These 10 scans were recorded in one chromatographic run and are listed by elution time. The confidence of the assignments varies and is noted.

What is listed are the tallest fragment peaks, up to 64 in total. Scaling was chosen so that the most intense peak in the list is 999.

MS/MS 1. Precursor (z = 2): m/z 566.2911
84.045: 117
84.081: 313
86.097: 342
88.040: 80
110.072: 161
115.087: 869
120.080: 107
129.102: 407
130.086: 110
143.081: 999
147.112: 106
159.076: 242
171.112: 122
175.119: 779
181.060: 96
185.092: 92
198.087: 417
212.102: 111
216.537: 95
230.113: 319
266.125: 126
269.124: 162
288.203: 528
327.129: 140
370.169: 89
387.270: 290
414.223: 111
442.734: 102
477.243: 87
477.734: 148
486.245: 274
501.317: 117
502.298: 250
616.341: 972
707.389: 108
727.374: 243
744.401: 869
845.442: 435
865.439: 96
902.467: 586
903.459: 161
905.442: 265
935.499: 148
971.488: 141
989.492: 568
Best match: AASGTQNN(+0.98)VLR, probable, 85%; alternatively AASGTQN(+0.98)NVLR, unlikely, 10%
Calculated mass: 1130.5680 Da
Backbone bonds with an ion: 9 of 10
Measured neutral mass: 1130.568 Da
Residues whose order the peaks leave open: none
Assignments (first sequence): 84.045 is Q-NH3 immonium | 86.097 is L/I immonium | 115.087 is a2 | 143.081 is b2 | 159.076 is internal-AS | 175.119 is y1 | 212.102 is b3-H2O | 230.113 is b3 | 269.124 is b4-H2O | 288.203 is y2 | 370.169 is b5-H2O | 387.270 is y3 | 414.223 is y7-H2O++ | 442.734 is y8-H2O++ | 486.245 is y9-H2O++ | 502.298 is y4 | 616.341 is y5 | 727.374 is y6-NH3 | 744.401 is y6 | 845.442 is y7 | 902.467 is y8 | 971.488 is y9-H2O | 989.492 is y9

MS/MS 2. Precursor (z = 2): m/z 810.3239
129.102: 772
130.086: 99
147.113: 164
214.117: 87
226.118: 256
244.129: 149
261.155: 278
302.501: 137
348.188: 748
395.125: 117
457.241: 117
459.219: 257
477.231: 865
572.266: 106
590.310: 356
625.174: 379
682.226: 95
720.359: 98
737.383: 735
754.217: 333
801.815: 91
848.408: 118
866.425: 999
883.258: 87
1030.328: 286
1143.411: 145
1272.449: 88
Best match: VNKDDEEFIESNK with an iron(III) ion in place of three protons (+52.911 Da) (unlocalised), probable, 90%
Measured neutral mass: 1618.633 Da
Assignments: 129.102 is y1-H2O | 130.086 is y1-NH3 | 147.113 is y1 | 214.117 is b2 | 244.129 is y2-NH3 | 261.155 is y2 | 348.188 is y3 | 457.241 is b4 | 459.219 is y4-H2O | 477.231 is y4 | 590.310 is y5 | 625.174 is b5 | 720.359 is y6-NH3 | 737.383 is y6 | 754.217 is b6 | 801.815 is precursor-NH3++ | 848.408 is y7-H2O | 866.425 is y7 | 883.258 is b7 | 1030.328 is b8 | 1143.411 is b9 | 1272.449 is b10

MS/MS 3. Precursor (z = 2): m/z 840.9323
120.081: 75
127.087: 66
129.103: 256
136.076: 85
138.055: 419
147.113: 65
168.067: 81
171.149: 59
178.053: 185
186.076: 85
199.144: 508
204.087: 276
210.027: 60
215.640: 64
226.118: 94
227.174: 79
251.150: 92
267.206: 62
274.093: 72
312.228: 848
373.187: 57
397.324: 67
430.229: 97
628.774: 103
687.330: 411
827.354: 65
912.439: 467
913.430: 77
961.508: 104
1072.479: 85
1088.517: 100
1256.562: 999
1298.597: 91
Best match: VVLLPSC(+57.02)PGAP(+15.99)GSPGEK, likely, 70%
Measured neutral mass: 1679.850 Da
Assignments: 129.103 is y1-H2O | 147.113 is y1 | 171.149 is a2 | 199.144 is b2 | 226.118 is internal-PGA | 227.174 is internal-LL | 312.228 is b3 | 430.229 is y4 | 628.774 is y13++ | 687.330 is y7 | 912.439 is y10 | 1072.479 is y11 | 1256.562 is y13

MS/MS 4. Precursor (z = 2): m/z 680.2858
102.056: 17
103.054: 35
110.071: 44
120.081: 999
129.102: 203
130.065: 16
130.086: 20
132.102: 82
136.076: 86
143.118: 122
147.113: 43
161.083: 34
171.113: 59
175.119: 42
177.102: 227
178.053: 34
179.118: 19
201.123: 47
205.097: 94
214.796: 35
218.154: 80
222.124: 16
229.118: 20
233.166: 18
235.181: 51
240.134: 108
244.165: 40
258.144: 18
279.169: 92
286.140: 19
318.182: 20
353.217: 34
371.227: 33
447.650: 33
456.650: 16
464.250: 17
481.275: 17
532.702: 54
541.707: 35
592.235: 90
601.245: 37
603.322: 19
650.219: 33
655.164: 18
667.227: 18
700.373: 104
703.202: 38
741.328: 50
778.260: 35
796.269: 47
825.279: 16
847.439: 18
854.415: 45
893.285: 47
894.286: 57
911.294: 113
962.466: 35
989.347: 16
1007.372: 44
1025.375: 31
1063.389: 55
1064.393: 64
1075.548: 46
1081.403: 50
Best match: EKLQDEDLGFL and an iron(III) ion in place of three protons (+52.911 Da), position not fixed by the fragments, probable, 90%
Measured neutral mass: 1358.557 Da
Assignments: 102.056 is a1 | 120.081 is F immonium | 132.102 is y1 | 143.118 is internal-LG-CO | 171.113 is internal-LG | 177.102 is internal-GF-CO | 201.123 is internal-DL-CO | 205.097 is internal-GF | 229.118 is internal-DL | 240.134 is b2-H2O | 258.144 is b2 | 279.169 is y2 | 286.140 is internal-DLG | 318.182 is y3-H2O | 353.217 is b3-H2O | 371.227 is b3 | 481.275 is b4-H2O | 667.227 is b5 | 778.260 is b6-H2O | 796.269 is b6 | 893.285 is b7-H2O | 911.294 is b7 | 989.347 is y8 | 1063.389 is b9-H2O | 1064.393 is b9-H2O iso1 | 1081.403 is b9

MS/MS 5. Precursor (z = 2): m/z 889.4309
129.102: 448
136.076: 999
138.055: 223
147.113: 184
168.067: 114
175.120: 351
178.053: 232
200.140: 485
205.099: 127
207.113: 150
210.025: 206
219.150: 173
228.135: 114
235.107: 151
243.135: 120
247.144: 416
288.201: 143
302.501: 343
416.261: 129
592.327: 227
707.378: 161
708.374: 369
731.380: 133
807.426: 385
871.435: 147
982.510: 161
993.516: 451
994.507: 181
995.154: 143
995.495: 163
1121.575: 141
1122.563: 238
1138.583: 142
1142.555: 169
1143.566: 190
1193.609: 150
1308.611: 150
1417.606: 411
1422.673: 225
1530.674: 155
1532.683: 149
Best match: NLQNN(+0.98)AEWVYQ(+0.98)GAIR, probable, 90%; alternatively NLQN(+0.98)NAEWVYQ(+0.98)GAIR, unlikely, 10%
Calculated mass: 1776.8431 Da
Backbone bonds with an ion: 11 of 14
Measured neutral mass: 1776.847 Da
Residues whose order the peaks leave open: N1-L2, Y10-Q11, G12-A13
Assignments (first sequence): 136.076 is Y immonium | 175.120 is y1 | 200.140 is a2 | 228.135 is b2 | 288.201 is y2 | 416.261 is y4 | 708.374 is y6 | 807.426 is y7 | 993.516 is y8 | 1122.563 is y9 | 1193.609 is y10 | 1308.611 is y11 | 1422.673 is y12 | 1532.683 is y13-H2O

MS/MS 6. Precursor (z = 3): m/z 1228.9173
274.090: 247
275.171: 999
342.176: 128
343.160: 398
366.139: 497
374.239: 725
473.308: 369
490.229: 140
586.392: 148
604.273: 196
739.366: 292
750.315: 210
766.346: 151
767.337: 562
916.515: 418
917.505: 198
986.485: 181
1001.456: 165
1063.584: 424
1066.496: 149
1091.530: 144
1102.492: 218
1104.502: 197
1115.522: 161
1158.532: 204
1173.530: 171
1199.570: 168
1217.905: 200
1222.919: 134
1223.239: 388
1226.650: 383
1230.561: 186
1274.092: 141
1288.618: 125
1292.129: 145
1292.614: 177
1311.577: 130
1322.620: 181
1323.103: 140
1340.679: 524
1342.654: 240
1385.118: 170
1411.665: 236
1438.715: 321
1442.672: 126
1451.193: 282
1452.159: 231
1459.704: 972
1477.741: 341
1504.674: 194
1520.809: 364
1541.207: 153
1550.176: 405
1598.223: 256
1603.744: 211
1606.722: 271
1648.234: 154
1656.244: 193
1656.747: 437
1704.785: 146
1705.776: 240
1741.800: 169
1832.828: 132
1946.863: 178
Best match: N(+0.98)VQFNYPHTSVTDVTQNNFHNYFGGSEIVVAGK, possible, 55%; alternatively NVQ(+0.98)FNYPHTSVTDVTQNNFHNYFGGSEIVVAGK, possible, 40%
Measured neutral mass: 3683.730 Da
Assignments (first sequence): 275.171 is y3 | 343.160 is b3 | 374.239 is y4 | 473.308 is y5 | 490.229 is b4 | 586.392 is y6 | 604.273 is b5 | 739.366 is y14++ | 750.315 is b6-NH3 | 767.337 is b6 | 916.515 is y10 | 1001.456 is b8 | 1063.584 is y11 | 1102.492 is b9 | 1104.502 is b19++ | 1222.919 is precursor-H2O+++ | 1223.239 is precursor-NH3+++ | 1226.650 is y12 | 1292.129 is y24++ | 1311.577 is b22++ | 1340.679 is y13 | 1342.654 is y25++ | 1385.118 is b23++ | 1451.193 is y27-NH3++ | 1459.704 is y27++ | 1477.741 is y14 | 1504.674 is b13 | 1550.176 is b27++ | 1598.223 is b28-NH3++ | 1603.744 is b14 | 1606.722 is b28++ | 1656.244 is b29++ | 1656.747 is b29++ iso1 | 1704.785 is b15 | 1705.776 is b30++ | 1832.828 is b16 | 1946.863 is b17

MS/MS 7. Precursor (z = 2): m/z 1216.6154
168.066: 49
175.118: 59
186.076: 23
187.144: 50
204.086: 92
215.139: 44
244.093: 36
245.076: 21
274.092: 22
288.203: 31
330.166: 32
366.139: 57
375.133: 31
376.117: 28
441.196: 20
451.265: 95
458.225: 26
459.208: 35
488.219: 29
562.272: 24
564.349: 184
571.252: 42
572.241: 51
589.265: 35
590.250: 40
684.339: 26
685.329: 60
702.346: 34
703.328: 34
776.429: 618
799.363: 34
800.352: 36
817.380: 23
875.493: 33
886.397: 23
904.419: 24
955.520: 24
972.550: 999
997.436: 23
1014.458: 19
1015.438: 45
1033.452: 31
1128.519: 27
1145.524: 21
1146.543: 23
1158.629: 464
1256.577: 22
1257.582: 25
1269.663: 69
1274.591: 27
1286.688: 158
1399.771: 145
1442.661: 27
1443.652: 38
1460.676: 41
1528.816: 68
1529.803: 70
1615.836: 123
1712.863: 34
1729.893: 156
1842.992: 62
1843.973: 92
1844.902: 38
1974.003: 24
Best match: TIDQ(+0.98)MLNSELQWPVPDIYLR, probable, 95%
Calculated mass: 2431.2093 Da
Backbone bonds with an ion: 17 of 19
Measured neutral mass: 2431.216 Da
Residues whose order the peaks leave open: T1-I2, P15-D16
Assignments: 175.118 is y1 | 187.144 is a2 | 215.139 is b2 | 245.076 is internal-DQ(+0.98) | 288.203 is y2 | 330.166 is b3 | 376.117 is internal-DQ(+0.98)M | 441.196 is b4-H2O | 451.265 is y3 | 458.225 is internal-SELQ | 459.208 is b4 | 488.219 is internal-Q(+0.98)MLN | 564.349 is y4 | 572.241 is b5-H2O | 590.250 is b5 | 685.329 is b6-H2O | 703.328 is b6 | 776.429 is y6 | 799.363 is b7-H2O | 800.352 is b7-NH3 | 817.380 is b7 | 875.493 is y7 | 886.397 is b8-H2O | 955.520 is y8-NH3 | 972.550 is y8 | 1015.438 is b9-H2O | 1033.452 is b9 | 1128.519 is b10-H2O | 1146.543 is b10 | 1158.629 is y9 | 1256.577 is b11-H2O | 1257.582 is b11-H2O iso1 | 1269.663 is y10-NH3 | 1274.591 is b11 | 1286.688 is y10 | 1399.771 is y11 | 1442.661 is b12-H2O | 1443.652 is b12-NH3 | 1460.676 is b12 | 1528.816 is y12 | 1615.836 is y13 | 1712.863 is y14-NH3 | 1729.893 is y14 | 1842.992 is y15 | 1974.003 is y16

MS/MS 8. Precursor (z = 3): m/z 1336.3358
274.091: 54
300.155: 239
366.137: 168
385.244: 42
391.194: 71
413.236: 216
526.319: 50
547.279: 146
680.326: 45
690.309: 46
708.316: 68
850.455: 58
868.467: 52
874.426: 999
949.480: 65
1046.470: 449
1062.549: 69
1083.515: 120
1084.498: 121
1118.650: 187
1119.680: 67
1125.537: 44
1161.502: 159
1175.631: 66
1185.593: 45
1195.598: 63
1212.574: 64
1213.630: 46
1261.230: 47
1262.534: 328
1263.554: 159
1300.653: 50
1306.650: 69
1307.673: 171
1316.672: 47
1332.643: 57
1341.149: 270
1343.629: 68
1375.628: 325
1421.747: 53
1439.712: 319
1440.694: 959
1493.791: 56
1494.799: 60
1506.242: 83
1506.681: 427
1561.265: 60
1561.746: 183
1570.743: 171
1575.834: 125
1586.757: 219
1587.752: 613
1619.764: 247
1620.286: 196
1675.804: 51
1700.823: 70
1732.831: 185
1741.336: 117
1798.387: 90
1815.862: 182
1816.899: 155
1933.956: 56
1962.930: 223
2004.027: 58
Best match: GIEILNQVQ(+0.98)ESLPELSN(+0.98)HASILIMLTDGDPTEGVTDR, likely, 65%; alternatively GIEILNQ(+0.98)VQ(+0.98)ESLPELSNHASILIMLTDGDPTEGVTDR, unlikely, 5%; alternatively GIEILN(+0.98)QVQ(+0.98)ESLPELSNHASILIMLTDGDPTEGVTDR, unlikely, 5%
Measured neutral mass: 4005.986 Da
Assignments (first sequence): 300.155 is b3 | 385.244 is a4 | 391.194 is y3 | 413.236 is b4 | 526.319 is b5 | 547.279 is y5 | 850.455 is b8-NH3 | 874.426 is y8 | 1046.470 is y10 | 1161.502 is y11 | 1185.593 is b22-H2O++ | 1195.598 is b11-NH3 | 1262.534 is y12 | 1307.673 is b12-H2O | 1316.672 is b24++ | 1332.643 is y25-H2O++ | 1375.628 is y13 | 1506.242 is y28++ | 1506.681 is y14 | 1561.746 is y29-H2O++ | 1570.743 is y29++ | 1619.764 is y15 | 1620.286 is y30++ | 1675.804 is y31-NH3++ | 1732.831 is y16 | 1741.336 is y32++ | 2004.027 is b18

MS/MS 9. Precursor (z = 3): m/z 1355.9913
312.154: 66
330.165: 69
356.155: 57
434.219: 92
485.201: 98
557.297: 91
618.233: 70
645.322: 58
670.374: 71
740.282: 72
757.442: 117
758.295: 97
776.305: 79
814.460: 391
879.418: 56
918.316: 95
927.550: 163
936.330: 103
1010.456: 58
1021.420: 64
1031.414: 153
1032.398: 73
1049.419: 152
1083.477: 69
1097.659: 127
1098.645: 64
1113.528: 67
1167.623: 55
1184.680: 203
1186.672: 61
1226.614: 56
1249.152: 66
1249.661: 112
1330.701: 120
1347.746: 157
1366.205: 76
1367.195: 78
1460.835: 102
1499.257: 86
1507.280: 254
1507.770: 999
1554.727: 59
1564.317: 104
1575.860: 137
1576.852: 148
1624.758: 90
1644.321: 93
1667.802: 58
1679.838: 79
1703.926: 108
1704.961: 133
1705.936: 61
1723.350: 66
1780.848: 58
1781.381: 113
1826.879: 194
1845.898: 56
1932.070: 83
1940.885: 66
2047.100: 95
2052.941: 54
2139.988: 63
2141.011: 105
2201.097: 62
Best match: IDTINLFPATLFDAYMVAQNPGEWMLSC(+57.02)QNLNHLK isolated at M+1, probable, 90%
Calculated mass: 4063.9635 Da
Backbone bonds with an ion: 9 of 34
Measured neutral mass: 4064.952 Da (M+1 peak)
Residues whose order the peaks leave open: I1-T3, I4-N5, P8-M16, A18-Q19, N20-M25, S27-K35
Assignments: 312.154 is b3-H2O | 330.165 is b3 | 557.297 is b5 | 670.374 is b6 | 1113.528 is y9 | 1226.614 is y10 | 1624.758 is y28++ | 1826.879 is b16 | 1940.885 is y16 | 2139.988 is y18

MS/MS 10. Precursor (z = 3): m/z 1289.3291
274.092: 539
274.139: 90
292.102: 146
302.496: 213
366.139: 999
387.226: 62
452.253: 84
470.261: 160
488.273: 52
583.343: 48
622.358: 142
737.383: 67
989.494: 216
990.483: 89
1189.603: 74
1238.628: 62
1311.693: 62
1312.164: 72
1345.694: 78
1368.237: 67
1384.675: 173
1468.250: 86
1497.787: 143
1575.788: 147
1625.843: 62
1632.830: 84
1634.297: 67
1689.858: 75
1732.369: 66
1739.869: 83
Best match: SSVITLN(+0.98)TNAELFNQSDIVAHLLSSSSSVIDALQYK, unlikely, 35%; alternatively SSVITLNTNAELFN(+0.98)QSDIVAHLLSSSSSVIDALQYK, unlikely, 20%; alternatively SSVITLNTN(+0.98)AELFNQSDIVAHLLSSSSSVIDALQYK, unlikely, 15%; alternatively SSVITLNTNAELFNQSDIVAHLLSSSSSVIDALQYK isolated at M+1, unlikely, 10%
Measured neutral mass: 3864.965 Da
Assignments (first sequence): 274.139 is b3 | 387.226 is b4 | 470.261 is b5-H2O | 488.273 is b5 | 583.343 is b6-H2O | 622.358 is y5 | 737.383 is y6 | 1311.693 is y24++ | 1368.237 is y25++ | 1384.675 is y13 | 1468.250 is y27++ | 1497.787 is y14 | 1575.788 is y29++ | 1689.858 is y31++

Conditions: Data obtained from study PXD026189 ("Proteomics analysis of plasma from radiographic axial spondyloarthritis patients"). The origin of the sample is Homo sapiens. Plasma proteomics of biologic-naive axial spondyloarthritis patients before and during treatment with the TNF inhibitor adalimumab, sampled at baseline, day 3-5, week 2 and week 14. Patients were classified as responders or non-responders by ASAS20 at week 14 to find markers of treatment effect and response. Sample conditions: material: depleted plasma; treatment: adalimumab; clinical group: axial spondyloarthritis, non-responder. The peptides come from proteins digested with trypsin. The mass spectrometer used for acquisition was Q Exactive HF.